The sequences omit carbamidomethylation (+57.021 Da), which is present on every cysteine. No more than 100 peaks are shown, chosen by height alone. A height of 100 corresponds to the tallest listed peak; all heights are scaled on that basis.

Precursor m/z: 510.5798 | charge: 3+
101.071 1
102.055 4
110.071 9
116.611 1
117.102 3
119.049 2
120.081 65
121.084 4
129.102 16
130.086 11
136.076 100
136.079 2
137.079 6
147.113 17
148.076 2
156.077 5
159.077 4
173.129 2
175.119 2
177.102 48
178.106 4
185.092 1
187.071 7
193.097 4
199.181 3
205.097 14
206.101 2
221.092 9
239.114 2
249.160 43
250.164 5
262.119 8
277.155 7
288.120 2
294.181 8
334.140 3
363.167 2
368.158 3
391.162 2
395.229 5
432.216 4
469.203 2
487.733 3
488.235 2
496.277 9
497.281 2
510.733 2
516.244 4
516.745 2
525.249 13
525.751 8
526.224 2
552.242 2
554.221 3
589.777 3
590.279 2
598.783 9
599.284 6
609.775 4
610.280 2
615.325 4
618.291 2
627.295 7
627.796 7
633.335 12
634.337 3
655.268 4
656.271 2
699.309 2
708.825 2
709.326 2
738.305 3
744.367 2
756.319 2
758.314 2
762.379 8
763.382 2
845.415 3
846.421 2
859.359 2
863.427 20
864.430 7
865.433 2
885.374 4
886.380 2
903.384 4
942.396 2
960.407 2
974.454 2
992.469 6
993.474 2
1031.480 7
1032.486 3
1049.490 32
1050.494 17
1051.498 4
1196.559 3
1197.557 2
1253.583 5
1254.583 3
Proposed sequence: IYGFGETEHTTFK [99%]
Chemical formula: C71H100N16O22 | Monoisotopic mass: 1528.7198 Da | Precursor error: -1.5 ppm | Matched intensity: 91% | Bonds covered: 12 of 12 | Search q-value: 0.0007 | Source protein: Sucrase-isomaltase, intestinal (Mgam, A0A571BF69) | Neutral mass: 1528.718 Da
Fragment ions: y1 147.11, y2 294.18, y3 395.23, y4 496.28, y5 633.34, y6 762.38, y7 863.43, y7²⁺ 432.22, y8 992.47, y9 1049.49, y9²⁺ 525.25, y10 1196.56, y10²⁺ 598.78, y11 1253.58, y11²⁺ 627.30, y12²⁺ 708.83, b2 277.16, y1-H2O 129.10, y1-NH3 130.09, y5-H2O 615.33, y6-H2O 744.37, y7-H2O 845.42, y8-H2O 974.45, y8-H2O²⁺ 487.73, y9-H2O 1031.48, y9-H2O²⁺ 516.24, y10-H2O²⁺ 589.78, y11-H2O²⁺ 618.29, b11-H2O²⁺ 609.78, a2 249.16, GE-CO internal 159.08, GF-CO internal 177.10, GE internal 187.07, YG-CO internal 193.10, GF internal 205.10, YG internal 221.09, HT internal 239.11, GFG internal 262.12, GET internal 288.12, FGE internal 334.14, YGF internal 368.16, GFGE internal 391.16, TEHT internal 469.20, imm. E 102.06, imm. H 110.07, imm. F 120.08, imm. Y 136.08, imm. F isotope 121.08, imm. Y isotope 137.08, GF-CO internal isotope 178.11, GF internal isotope 206.10, a2 isotope 250.16, y8-H2O²⁺ isotope 488.24, y4 isotope 497.28, y9-H2O²⁺ isotope 516.75, y9²⁺ isotope 525.75, y10-H2O²⁺ isotope 590.28, y10²⁺ isotope 599.28, b11-H2O²⁺ isotope 610.28, y11²⁺ isotope 627.80, y5 isotope 634.34, y12²⁺ isotope 709.33, y6 isotope 763.38, y7-H2O isotope 846.42, y7 isotope 864.43, y7 2nd isotope 865.43, y8 isotope 993.47, y9-H2O isotope 1032.49, y9 isotope 1050.49, y9 2nd isotope 1051.50, y10 isotope 1197.56, y11 isotope 1254.58

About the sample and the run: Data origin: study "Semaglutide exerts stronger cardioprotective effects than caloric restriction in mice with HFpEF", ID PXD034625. The sample was sourced from Mus musculus. Sample conditions: material: blood plasma. Proteolytic enzyme: trypsin. Fragmentation by HCD.